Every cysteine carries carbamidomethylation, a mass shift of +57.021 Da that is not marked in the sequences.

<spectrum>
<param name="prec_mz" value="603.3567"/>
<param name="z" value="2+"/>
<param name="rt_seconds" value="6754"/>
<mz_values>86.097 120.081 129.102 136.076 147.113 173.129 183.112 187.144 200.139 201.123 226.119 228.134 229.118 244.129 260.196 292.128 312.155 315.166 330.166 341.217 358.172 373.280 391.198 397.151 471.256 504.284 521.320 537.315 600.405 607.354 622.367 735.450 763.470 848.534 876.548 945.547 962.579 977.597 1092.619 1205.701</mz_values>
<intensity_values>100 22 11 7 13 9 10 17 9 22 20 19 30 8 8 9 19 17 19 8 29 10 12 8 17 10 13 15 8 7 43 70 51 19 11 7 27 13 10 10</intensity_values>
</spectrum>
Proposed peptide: LDTIYQVLLK - good, 90%
Modified residues: none
Elemental formula: C57H96N12O16
Calculated monoisotopic mass: 1204.7067 Da
Intensity explained: 52%
Backbone bonds with an ion: 8 of 9
Protein's organism: Rattus norvegicus
Observed mass: 1204.699 Da
Order not fixed by the main ion series: Q6-V7
Matched peaks: Imm-L/I (86.097), y1-H2O (129.102), Imm-Y (136.076), y1 (147.113), internal QV-CO (200.139), a2 (201.123), internal QV (228.134), b2 (229.118), y2 (260.196), internal YQ (292.128), b3-H2O (312.155), b3 (330.166), internal QVL (341.217), y3 (373.280), internal YQV (391.198), internal IYQV (504.284), y5 (600.405), y6 (763.470), y7 (876.548), y8 (977.597), y9 (1092.619)

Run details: The sample analysed here came from Rattus norvegicus. The study tests whether the 2-phenyloxazole compound PHOX15, which inhibits tau aggregation and the tau kinases GSK3β and Cdk5, changes protein levels and phosphorylation in neuronal cells. Neuronally differentiated rat PC12 cells were treated with PHOX15 or DMSO carrier and analysed by label-free proteomics and TiO2-enriched phosphoproteomics. Enzymatic digestion was performed using trypsin. Acquired on Q Exactive.